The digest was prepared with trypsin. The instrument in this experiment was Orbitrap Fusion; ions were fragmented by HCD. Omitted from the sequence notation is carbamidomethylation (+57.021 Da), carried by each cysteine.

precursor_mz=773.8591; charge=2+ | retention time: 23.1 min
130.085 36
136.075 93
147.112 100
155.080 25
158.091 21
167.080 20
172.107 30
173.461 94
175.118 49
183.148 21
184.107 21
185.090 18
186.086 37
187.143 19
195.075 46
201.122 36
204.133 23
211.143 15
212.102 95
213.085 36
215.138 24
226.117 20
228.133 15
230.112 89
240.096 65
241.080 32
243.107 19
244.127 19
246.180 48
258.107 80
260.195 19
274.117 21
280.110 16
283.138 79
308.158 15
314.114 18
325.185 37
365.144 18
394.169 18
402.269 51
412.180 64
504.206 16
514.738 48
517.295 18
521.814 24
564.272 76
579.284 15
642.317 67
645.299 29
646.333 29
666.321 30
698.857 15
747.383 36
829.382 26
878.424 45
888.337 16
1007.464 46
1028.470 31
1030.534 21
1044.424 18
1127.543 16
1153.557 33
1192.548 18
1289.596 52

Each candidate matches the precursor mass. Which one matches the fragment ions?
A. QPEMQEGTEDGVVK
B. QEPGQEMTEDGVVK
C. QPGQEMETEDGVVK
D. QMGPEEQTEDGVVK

B

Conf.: 99%
Ion assignments: y1 = 147.112; a2 = 230.112; b2 = 258.107; PGQ internal = 283.138; b2-H2O = 240.096; b4 = 412.180; y12 = 1289.596; y4 = 402.269; y2 = 246.180; y9 = 1007.464; y8 = 878.424; y1-NH3 = 130.085; y7 = 747.383; b2-NH3 = 241.080; y6 = 646.333; y12++ = 645.299; y11 = 1192.548; y5 = 517.295; b4-H2O = 394.169